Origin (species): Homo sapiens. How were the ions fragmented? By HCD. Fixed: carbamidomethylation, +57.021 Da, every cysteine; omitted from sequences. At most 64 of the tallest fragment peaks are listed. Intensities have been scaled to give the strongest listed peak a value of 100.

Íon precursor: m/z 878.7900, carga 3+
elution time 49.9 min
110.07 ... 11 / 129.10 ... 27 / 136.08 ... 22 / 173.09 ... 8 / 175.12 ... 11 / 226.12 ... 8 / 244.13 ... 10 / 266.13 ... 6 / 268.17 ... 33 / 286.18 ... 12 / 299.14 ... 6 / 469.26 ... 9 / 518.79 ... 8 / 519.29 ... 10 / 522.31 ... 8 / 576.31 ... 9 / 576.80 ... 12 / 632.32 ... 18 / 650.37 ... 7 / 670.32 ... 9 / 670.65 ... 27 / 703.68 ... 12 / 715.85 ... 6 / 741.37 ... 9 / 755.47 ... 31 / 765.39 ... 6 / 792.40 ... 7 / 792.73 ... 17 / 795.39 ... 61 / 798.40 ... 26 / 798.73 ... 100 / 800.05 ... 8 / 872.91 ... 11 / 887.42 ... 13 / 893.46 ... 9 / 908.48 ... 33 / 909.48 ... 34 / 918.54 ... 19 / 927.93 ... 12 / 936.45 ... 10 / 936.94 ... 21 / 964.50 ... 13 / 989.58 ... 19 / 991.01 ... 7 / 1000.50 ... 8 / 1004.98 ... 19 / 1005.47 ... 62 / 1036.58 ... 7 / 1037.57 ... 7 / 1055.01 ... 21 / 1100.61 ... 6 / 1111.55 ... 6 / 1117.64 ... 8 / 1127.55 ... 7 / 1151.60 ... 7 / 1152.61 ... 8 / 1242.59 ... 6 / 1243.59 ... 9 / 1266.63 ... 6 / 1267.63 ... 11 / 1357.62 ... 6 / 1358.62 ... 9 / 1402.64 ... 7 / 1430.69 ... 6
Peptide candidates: {"IKATIVHQDQAYDDKIYYFFR": "99%"}
Modified residues: none
Molecular formula: C124H180N30O34
Mass error: +7.7 ppm
Explained intensity: 40%
Protein's organism: Homo sapiens
Fragment annotation: y5 = 795.39, y6 isotope = 909.48, internal-ATI-H2O = 268.17, y6 = 908.48, y19 3+ = 798.40, Imm-Y = 136.08, y14 2+ isotope = 936.94, y15 2+ = 1004.98, y4 = 632.32, y8 2+ isotope = 576.80, internal-ATI = 286.18, y14-NH3 2+ = 927.93, y1 = 175.12, Imm-H = 110.07, y14 2+ = 936.45, y7 2+ isotope = 519.29, y8 2+ = 576.31, y3 = 469.26, y7 2+ = 518.79, y8 = 1151.60, y7 = 1036.58, y9 = 1266.63